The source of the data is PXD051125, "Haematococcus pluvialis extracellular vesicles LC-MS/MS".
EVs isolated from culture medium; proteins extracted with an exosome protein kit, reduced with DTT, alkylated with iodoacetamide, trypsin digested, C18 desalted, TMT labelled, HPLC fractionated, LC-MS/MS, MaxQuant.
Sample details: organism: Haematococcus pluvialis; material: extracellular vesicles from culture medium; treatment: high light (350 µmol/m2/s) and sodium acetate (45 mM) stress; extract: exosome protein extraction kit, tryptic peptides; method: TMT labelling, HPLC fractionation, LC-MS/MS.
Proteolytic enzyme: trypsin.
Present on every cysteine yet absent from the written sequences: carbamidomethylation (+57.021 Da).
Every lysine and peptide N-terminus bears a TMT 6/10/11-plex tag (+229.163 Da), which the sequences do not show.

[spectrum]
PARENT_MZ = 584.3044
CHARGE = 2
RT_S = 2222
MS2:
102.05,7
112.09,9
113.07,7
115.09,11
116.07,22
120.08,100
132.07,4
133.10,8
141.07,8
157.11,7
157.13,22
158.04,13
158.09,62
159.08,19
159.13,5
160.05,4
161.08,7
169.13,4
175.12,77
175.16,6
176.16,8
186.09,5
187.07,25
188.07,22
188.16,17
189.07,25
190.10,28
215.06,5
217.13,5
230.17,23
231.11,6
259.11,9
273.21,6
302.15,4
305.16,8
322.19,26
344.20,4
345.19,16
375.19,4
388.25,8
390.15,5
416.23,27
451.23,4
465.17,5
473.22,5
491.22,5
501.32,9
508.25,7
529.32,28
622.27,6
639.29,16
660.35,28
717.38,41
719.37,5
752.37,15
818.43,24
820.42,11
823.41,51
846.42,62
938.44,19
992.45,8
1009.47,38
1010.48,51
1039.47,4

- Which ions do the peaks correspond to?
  [(175.12, "y1"), (322.19, "y2"), (451.23, "y3"), (508.25, "y4"), (639.29, "y5"), (752.37, "y6"), (823.41, "y7"), (345.19, "b1"), (416.23, "b2"), (529.32, "b3"), (660.35, "b4"), (717.38, "b5"), (846.42, "b6"), (157.11, "y1-H2O"), (158.09, "y1-NH3"), (305.16, "y2-NH3"), (491.22, "y4-NH3"), (622.27, "y5-NH3"), (501.32, "a3"), (818.43, "a6"), (159.08, "internal GE-CO"), (187.07, "internal GE"), (189.07, "internal MG"), (302.15, "internal IMG"), (102.05, "imm E"), (112.09, "imm R-NH3"), (120.08, "imm F"), (230.17, "intact tag")]

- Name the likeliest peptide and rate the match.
  DAIMGEFR (99%)

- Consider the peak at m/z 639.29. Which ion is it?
  The m/z 639.29 peak is y5, meaning the last 5 residues (MGEFR), charge 1+.

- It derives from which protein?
  RNA helicase (HaLaN_00088, A0A699Y5U8, Haematococcus lacustris), residues 306 to 313.